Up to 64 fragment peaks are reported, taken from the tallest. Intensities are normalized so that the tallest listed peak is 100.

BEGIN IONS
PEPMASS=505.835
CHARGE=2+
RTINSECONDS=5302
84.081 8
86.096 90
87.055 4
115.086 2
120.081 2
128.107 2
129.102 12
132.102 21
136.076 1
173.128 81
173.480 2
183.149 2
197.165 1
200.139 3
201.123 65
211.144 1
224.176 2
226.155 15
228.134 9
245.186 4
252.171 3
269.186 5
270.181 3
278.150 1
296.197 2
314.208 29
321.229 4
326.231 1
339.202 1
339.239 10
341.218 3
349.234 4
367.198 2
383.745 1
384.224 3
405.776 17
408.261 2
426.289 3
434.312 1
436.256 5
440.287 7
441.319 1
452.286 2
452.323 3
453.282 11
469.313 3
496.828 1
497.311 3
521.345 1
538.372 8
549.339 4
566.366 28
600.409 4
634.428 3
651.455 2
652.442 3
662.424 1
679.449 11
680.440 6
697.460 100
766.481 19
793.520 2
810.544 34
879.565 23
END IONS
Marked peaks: y(6) = 697.46, imm. L/I = 86.10, a(2) = 173.13, b(2) = 201.12, y(7) = 810.54, b(3) = 314.21, internal PKLNI = 566.37, b(8) = 879.57, y(1) = 132.10, b(7) = 766.48, y(7) 2+ = 405.78, internal PK = 226.16, internal PKLN = 453.28, internal LPK = 339.24, internal LN = 228.13, imm. K-NH3 = 84.08, b(8) 2+ = 440.29, y(6)-NH3 = 680.44, imm. N = 87.06, y(2) = 245.19, y(6) 2+ = 349.23, y(5) = 600.41, y(3)-H2O = 341.22, internal LLPK = 452.32, internal LN-CO = 200.14, b(6)-H2O = 634.43, internal KLNI = 469.31, b(5) 2+ = 270.18, b(6) = 652.44, b(3)-H2O = 296.20, y(7)-NH3 = 793.52, internal LP-CO = 183.15, b(5)-H2O = 521.35, internal LP = 211.14, prec-H2O 2+ = 496.83, b(7) 2+ = 383.75
Proposed peptides:
* SLLPKLNII (confidence 0.99)
Mods: none
Formula: C48H87N11O12
Monoisotopic mass: 1009.6536 Da
Share of listed intensity explained: 88%
Backbone bonds with an ion: 7 of 8
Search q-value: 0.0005
Protein: Chloride intracellular channel protein 2 (CLIC2, O15247)
Protein's organism: Homo sapiens
Neutral mass: 1009.655 Da
Order taken from the database: S1-L2

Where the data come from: Species sampled: Homo sapiens. The analysis was done without digesting the sample with a protease. The instrument in this experiment was Orbitrap Fusion; ions were fragmented by HCD.